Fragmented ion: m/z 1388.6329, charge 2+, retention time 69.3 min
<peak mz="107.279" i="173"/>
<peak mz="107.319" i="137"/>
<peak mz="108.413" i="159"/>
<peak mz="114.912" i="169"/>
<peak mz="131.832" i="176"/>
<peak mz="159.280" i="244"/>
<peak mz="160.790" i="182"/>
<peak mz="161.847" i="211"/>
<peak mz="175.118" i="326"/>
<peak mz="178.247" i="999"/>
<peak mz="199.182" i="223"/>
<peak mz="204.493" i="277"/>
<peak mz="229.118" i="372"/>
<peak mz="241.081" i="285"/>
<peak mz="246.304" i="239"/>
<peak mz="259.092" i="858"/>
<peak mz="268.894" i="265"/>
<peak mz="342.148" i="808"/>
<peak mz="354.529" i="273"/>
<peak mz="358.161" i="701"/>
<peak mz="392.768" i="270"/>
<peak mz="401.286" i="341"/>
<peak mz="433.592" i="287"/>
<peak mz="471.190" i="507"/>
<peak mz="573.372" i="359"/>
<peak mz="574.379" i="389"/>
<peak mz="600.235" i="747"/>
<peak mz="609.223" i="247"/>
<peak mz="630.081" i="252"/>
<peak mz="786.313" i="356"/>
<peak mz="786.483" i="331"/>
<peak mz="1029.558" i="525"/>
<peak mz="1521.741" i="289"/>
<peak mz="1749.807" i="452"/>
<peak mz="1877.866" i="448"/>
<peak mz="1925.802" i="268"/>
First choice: C(+39.99)VVEEWIENNDDNFNENVTALLR
Confidence in the match: about even
Measured neutral mass: 2775.251 Da
Identified fragments: 175.12 = y1+, 401.29 = y3+, 573.37 = y5+, 786.48 = y7+, 1029.56 = y9+, 1877.87 = y16+, 342.15 = b3+, 471.19 = b4+, 600.24 = b5+, 786.31 = b6+, 358.16 = VEE internal

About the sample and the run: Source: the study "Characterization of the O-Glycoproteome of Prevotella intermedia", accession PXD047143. The analysed material came from Prevotella intermedia ATCC 25611 = DSM 20706. Experimental condition: strain: ATCC 25611. Protein digestion was performed with trypsin. The instrument in this experiment was Orbitrap Fusion Lumos.